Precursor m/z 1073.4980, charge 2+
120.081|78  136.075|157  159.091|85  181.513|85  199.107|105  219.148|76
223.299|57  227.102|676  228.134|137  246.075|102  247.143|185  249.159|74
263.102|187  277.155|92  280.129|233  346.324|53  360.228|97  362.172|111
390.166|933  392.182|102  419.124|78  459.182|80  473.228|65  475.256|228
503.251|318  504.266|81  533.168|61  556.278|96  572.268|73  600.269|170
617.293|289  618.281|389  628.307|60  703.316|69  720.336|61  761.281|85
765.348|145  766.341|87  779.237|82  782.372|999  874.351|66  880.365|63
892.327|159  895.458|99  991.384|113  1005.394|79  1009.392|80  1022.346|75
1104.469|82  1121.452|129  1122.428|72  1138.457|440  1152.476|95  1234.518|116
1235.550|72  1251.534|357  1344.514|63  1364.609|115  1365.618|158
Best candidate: VFIMDNC(cam)EELIPEYLNF (firm)
PTMs: carbamidomethylation on C7 | Precursor error: +0.7 ppm | Matched intensity: 59% | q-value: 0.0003 | Source protein: Heat shock protein HSP 90-alpha (HSP90AA1, P07900) | Taxon: Homo sapiens | Peptide ends: one end was not made by the enzyme
Matched peaks: immonium F (120.08), immonium Y (136.08), a2 (219.15), b2 (247.14), y2-NH3 (263.10), y2 (280.13), b3 (360.23), PEY internal (390.17), C(cam)EE internal (419.12), IPEY internal (503.25), NC(cam)EE internal (533.17), y4 (556.28), PEYLN internal (617.29), b6-NH3 (703.32), b6 (720.34), y6-NH3 (765.35), y6 (782.37), b7 (880.37), y7 (895.46), b8-H2O (991.38), b8 (1009.39), b9 (1138.46), b10-NH3 (1234.52), b10 (1251.53), b11 (1364.61), b11+i (1365.62)

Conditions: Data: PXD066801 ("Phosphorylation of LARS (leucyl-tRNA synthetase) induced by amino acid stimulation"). Taxonomy: Homo sapiens. The sample: strain: HEK293T; material: cells; genotype: overexpression of FLAG-tagged LARS; extract: anti-FLAG affinity purification, in-gel digest of LARS band. Protein digestion was performed with trypsin. Data were collected on Orbitrap Eclipse.